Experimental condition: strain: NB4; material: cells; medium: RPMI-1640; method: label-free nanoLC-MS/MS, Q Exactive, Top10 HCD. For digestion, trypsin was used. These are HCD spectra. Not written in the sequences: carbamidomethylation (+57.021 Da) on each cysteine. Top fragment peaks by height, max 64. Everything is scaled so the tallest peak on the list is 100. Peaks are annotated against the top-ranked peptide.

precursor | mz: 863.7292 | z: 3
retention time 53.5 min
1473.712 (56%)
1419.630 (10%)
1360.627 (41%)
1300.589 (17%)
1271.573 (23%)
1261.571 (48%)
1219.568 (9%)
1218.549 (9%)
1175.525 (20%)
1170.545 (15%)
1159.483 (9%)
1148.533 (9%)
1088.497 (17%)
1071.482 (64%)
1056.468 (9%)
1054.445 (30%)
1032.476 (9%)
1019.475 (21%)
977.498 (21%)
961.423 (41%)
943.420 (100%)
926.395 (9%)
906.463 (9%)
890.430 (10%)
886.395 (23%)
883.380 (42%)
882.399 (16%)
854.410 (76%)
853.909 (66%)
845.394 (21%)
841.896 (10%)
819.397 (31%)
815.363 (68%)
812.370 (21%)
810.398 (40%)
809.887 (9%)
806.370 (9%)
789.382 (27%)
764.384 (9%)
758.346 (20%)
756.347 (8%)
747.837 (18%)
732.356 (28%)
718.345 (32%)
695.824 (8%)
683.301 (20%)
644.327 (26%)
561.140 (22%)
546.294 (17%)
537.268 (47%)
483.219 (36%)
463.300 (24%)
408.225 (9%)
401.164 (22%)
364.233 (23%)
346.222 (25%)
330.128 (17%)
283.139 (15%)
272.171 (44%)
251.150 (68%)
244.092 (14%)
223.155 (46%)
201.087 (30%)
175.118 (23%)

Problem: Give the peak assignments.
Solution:
y1 +R 175.118
y2 +P 272.171
y6 758.346
y7 +G 815.363
y8 +A 886.395
y9 +G 943.420
y10 +Q 1071.482
y11 +V 1170.545
y17(2+) 853.909
b2 +AQ[+0.9840] 201.087
b3 +E 330.128
b4 +A 401.164
b7 +PGQ 683.301
b9 +AE 883.380
b12 +PPA 1148.533
b13 +A 1219.568
b15 +AE 1419.630
y9-NH3 926.395
y10-NH3 1054.445
y15-H2O(2+) 747.837
y17-NH3(2+) 845.394
int PGQ 283.139
int PPAAA 408.225
int PGQAE 483.219
int PPAAAE 537.268
y17(2+)+i 854.410

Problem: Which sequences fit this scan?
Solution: AQ[+0.9840]EAPGQAEPPAAAEVQGAGNENEPR (confident, 99%)